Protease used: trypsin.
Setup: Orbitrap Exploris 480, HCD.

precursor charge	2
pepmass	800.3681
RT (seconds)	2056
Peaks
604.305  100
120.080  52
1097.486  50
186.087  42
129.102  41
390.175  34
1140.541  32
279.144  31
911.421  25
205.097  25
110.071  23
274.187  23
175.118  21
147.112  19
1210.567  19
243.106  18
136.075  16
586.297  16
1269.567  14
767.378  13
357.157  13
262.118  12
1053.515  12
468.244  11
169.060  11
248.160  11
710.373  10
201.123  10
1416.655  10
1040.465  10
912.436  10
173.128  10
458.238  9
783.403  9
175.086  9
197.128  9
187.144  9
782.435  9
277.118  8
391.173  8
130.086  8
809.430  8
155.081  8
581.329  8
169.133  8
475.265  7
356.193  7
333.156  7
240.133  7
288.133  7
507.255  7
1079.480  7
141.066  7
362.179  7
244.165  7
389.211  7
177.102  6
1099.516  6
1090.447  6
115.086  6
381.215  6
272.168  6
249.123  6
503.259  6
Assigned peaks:
- y1, 147.11
- y2, 248.16
- y4, 507.26
- y5, 604.31
- y8, 911.42
- y9, 1040.47
- y10, 1097.49
- y11, 1210.57
- b2, 205.10
- b3, 262.12
- b4, 390.18
- b5, 503.26
- y1-H2O, 129.10
- y1-NH3, 130.09
- y5-H2O, 586.30
- y10-H2O, 1079.48
- a2, 177.10
- a4, 362.18
- a5, 475.27
- PG internal, 155.08
- GQ internal, 186.09
- GGQ internal, 243.11
- GGQI internal, 356.19
- PGW[Oxidation] internal, 357.16
- imm(F), 120.08
- imm(Y), 136.08
Best hit: FGGQIGEGSYPGW[Oxidation]TK, moderate, 65%; else FGGQIGEGSYP[Oxidation]GWTK, very weak, 5%
Neutral mass: 1598.722 Da